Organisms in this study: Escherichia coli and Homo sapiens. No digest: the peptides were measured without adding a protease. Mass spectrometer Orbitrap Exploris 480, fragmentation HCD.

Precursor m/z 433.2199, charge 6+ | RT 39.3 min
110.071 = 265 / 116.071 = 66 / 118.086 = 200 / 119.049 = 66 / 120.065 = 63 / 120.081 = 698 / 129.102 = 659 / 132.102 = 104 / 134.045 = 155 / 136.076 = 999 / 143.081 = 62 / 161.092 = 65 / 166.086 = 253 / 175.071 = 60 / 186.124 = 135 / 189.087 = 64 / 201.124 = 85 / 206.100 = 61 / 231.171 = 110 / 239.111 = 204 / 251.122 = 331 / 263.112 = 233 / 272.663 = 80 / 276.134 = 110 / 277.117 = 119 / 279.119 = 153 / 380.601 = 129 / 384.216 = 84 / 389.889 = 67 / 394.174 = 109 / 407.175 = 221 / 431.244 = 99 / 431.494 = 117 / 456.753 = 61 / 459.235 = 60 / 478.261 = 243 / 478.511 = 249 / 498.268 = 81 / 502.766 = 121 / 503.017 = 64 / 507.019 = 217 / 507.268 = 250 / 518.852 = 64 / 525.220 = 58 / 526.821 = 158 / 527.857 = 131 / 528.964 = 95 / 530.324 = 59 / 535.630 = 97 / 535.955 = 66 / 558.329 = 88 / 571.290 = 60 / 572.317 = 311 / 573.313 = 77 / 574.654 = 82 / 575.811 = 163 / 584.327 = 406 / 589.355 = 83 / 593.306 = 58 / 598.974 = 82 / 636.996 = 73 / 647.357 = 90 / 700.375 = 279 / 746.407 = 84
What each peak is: y1+ at 118.09; y2+ at 231.17; y5+ at 530.32; y11++ at 558.33; y13++ at 700.38; y15+++ at 528.96; y16+++ at 574.65; b2+ at 279.12; b3+ at 407.18; b9-H2O++ at 525.22; a2+ at 251.12; imm. H at 110.07; imm. F at 120.08; imm. Y at 136.08
ID: MFQYDSTHGKFHGTVKAENGKLV
Reliability: 90%
Runners-up: -
Share of listed intensity explained: 36%; Bond coverage: 9 of 22; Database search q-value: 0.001; Protein: Glyceraldehyde-3-phosphate dehydrogenase (GAPDH, P04406); Residues: 46-68; Measured neutral mass: 2593.276 Da